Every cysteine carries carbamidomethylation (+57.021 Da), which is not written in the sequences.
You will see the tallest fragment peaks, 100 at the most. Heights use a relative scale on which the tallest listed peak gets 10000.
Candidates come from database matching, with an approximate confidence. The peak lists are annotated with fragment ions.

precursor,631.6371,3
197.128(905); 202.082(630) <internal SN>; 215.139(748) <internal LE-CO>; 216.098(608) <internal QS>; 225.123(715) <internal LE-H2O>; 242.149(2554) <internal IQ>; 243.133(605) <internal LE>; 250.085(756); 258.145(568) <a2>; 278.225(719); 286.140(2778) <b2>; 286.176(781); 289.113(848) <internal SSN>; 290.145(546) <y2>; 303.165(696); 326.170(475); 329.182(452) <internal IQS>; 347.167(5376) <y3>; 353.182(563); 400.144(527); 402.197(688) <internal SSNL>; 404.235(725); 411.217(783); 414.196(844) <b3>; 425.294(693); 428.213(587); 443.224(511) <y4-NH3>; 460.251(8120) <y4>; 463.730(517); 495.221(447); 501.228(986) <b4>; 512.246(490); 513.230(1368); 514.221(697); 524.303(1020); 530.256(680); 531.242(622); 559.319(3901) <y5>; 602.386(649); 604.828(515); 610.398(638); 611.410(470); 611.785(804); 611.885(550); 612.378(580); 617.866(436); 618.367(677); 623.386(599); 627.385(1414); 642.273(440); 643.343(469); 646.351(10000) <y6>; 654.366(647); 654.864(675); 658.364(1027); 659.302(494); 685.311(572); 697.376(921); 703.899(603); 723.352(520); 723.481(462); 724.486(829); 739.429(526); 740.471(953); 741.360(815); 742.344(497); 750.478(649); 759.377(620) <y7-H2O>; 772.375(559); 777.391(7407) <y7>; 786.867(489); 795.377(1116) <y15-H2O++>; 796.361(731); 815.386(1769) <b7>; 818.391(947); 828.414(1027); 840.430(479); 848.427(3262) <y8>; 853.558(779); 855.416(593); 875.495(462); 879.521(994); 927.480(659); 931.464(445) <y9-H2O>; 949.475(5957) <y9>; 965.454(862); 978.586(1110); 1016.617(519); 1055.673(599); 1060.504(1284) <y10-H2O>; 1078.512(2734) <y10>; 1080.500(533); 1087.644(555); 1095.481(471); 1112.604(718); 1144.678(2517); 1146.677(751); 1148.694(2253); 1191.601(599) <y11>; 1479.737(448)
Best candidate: (+43.01)-EIQSSNLETAMSVIGDR (confidence 99%)
Mass error: -2.7 ppm | Explained intensity: 56% | Taxon: Homo sapiens | Observed mass: 1891.889 Da

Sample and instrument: Derived from Homo sapiens. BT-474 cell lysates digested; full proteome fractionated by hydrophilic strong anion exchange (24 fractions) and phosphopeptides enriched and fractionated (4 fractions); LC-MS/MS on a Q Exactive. Sample details: strain: BT-474; material: cultured breast cancer cells; extract: full proteome, hydrophilic strong anion exchange fractionation; fraction: 11. Peptides were generated by digestion with trypsin. MS/MS fragmentation: HCD.